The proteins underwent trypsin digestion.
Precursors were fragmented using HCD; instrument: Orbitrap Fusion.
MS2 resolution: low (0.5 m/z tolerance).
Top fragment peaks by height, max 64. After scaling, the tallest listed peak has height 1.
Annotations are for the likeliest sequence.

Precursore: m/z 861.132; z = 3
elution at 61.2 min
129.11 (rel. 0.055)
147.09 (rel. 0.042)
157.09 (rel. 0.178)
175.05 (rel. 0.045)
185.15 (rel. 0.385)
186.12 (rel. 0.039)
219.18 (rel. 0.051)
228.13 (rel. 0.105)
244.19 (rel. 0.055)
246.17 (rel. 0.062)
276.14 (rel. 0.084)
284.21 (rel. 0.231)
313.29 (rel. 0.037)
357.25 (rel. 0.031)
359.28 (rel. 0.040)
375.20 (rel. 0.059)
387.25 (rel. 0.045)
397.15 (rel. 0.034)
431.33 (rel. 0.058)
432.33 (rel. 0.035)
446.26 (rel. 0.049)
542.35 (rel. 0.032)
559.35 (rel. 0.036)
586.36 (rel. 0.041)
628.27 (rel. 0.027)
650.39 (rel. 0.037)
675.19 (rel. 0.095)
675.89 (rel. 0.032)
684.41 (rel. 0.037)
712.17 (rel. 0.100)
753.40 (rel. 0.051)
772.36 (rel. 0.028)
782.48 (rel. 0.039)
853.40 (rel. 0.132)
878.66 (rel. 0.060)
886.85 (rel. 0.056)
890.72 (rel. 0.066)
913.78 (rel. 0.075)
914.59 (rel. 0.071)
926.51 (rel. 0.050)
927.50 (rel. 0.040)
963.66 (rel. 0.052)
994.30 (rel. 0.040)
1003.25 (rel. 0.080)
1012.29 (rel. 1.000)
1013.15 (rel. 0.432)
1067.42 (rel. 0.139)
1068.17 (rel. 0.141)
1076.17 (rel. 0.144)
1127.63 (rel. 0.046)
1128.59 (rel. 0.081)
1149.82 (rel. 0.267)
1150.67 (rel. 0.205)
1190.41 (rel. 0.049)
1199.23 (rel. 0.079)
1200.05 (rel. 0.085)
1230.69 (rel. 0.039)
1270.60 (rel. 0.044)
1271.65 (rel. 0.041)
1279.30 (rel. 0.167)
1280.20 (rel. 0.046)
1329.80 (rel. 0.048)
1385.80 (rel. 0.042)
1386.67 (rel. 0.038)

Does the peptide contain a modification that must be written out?
The answer is no.

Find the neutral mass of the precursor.
Applying (m/z − 1.00728) × 3 yields 2580.374 Da.

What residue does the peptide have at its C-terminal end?
Lysine (K).

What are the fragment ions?
129.11 y1-H2O, 147.09 y1, 157.09 a2, 185.15 b2, 244.19 y2, 284.21 b3, 357.25 y3, 431.33 b4, 542.35 b5-NH3, 559.35 b5, 650.39 y5, 675.19 y17+++, 878.66 y14++, 926.51 y7, 963.66 y16++, 1012.29 y17++, 1067.42 y18-H2O++ or y18-NH3++, 1076.17 y18++, 1149.82 y19++, 1199.23 y20++, 1270.60 y10, 1271.65 y10 M+1, 1385.80 y11, 1386.67 y11 M+1

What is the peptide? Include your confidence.
ALVFQPVAELKDQTDFEHRIPK (prob. 99%)

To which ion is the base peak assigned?
m/z 1012.29 = y17++; the last 17 residues (PVAELKDQTDFEHRIPK), charge 2+.